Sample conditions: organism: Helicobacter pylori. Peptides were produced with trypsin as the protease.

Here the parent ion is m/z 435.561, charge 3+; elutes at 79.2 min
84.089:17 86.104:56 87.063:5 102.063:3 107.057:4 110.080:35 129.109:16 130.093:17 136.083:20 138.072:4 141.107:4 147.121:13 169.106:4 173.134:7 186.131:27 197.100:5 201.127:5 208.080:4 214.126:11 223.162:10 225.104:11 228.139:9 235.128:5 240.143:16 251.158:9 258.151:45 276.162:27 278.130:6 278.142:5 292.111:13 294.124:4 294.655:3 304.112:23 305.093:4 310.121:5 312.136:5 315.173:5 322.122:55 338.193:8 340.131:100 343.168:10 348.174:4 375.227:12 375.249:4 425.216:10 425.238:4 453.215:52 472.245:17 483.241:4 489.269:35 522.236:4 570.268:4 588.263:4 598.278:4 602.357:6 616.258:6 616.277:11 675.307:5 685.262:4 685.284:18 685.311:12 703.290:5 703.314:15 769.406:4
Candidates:
1) DSHIYSINVEK [almost certain]
Matched intensity: 47%; Source protein: Large ribosomal subunit protein uL15 (rplO, P56040); Organism: Helicobacter pylori; Order not fixed by the main ion series: D1-H3, E10-K11
Annotated peaks: y2-H2O (258.151), y2 (276.162), a3 (312.136), b3-H2O (322.122), b3 (340.131), int. NVE (343.168), y3 (375.227), a4 (425.216), b4 (453.215), y4-NH3 (472.245), y4 (489.269), y5 (602.357), b5 (616.277), b6-H2O (685.311), b6 (703.314)